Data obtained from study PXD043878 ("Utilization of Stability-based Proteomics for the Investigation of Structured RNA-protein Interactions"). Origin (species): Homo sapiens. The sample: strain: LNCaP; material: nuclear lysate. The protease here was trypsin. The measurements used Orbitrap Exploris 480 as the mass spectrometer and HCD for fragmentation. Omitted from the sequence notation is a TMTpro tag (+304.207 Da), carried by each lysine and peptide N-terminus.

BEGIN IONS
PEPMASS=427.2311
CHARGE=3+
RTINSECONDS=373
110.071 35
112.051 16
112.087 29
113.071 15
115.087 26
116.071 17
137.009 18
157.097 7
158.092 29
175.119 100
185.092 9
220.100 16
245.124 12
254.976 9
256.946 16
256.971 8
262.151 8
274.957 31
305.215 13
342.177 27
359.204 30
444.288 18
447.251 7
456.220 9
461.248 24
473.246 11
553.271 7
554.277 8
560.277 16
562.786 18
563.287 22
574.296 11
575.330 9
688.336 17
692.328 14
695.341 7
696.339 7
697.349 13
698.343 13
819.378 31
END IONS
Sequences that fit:
* RMNTNPSR (confident)
Chemical formula: C45[13C]7H91N17[15N]2O16S
Calculated mass: 1278.6787 Da
Mass error: -5.7 ppm
Matched intensity: 51%
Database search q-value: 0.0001
Precursor neutral mass: 1278.671 Da
Residues whose order the peaks leave open: none
Peaks accounted for: 175.119: y1 +R, 262.151: y2 +S, 359.204: y3 +P, 473.246: y4 +N, 574.296: y5 +T, 688.336: y6 +N, 819.378: y7 +M, 461.248: b5(2+), 158.092: y1-NH3, 245.124: y2-NH3, 342.177: y3-NH3, 456.220: y4-NH3, 575.330: b2-NH3, 157.097: int(PS-CO), 185.092: int(PS), 112.087: immonium R-NH3, 305.215: intact tag